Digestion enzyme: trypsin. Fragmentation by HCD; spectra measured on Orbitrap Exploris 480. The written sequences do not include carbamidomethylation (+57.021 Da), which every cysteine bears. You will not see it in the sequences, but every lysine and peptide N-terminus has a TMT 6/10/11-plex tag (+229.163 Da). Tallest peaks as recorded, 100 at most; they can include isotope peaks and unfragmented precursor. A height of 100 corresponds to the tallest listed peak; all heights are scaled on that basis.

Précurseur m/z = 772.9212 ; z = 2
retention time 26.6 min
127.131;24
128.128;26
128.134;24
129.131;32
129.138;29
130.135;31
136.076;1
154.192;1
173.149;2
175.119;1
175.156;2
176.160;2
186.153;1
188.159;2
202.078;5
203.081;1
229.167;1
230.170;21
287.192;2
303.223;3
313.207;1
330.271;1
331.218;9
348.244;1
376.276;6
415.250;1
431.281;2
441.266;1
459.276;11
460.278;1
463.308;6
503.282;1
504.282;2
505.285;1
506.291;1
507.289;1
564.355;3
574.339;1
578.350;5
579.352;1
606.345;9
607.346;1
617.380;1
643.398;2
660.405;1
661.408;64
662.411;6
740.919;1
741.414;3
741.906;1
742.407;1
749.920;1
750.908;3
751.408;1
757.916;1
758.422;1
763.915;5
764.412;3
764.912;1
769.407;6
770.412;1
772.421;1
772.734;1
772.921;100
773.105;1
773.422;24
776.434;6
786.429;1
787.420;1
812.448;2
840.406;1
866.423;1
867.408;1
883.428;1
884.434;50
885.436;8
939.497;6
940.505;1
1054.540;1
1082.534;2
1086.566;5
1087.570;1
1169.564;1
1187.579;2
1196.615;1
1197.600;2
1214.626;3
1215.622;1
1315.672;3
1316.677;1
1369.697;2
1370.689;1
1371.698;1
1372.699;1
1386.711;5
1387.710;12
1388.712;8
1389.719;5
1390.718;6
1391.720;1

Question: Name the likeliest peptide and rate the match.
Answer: {"TQFYDPTSK": "99%"}

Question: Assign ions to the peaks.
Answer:
772.921	prec++
661.408	y4
884.434	b5
129.131	reporter ion
130.135	reporter ion
129.138	reporter ion
128.128	reporter ion
773.422	prec++ iso1
127.131	reporter ion
128.134	reporter ion
230.170	tag ion
459.276	b2
331.218	b1
606.345	b3
885.436	b5 iso1
776.434	y5
376.276	y1
662.411	y4 iso1
769.407	b4
463.308	y2
939.497	y6
578.350	a3
1086.566	y7
763.915	prec-H2O++
303.223	a1
1214.626	y8
741.414	a4
564.355	y3
764.412	prec-H2O++ iso1
643.398	y4-H2O
431.281	a2
1197.600	y8-NH3
1082.534	b7
441.266	b2-H2O
1169.564	b8
866.423	b5-H2O
867.408	b5-NH3
1087.570	y7 iso1
940.505	y6 iso1
607.346	b3 iso1
770.412	b4 iso1
136.076	imm(Y)
1215.622	y8 iso1
579.352	a3 iso1
1054.540	a7
460.278	b2 iso1
764.912	prec-H2O++ iso2
758.422	y5-H2O
1196.615	y8-H2O

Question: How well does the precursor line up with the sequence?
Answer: Using the theoretical m/z of 772.9217, one obtains an error of -0.6 ppm.

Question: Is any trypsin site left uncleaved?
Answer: Missed cleavages: none.

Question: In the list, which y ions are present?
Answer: y1, y2, y3, y4, y5, y6, y7 and y8.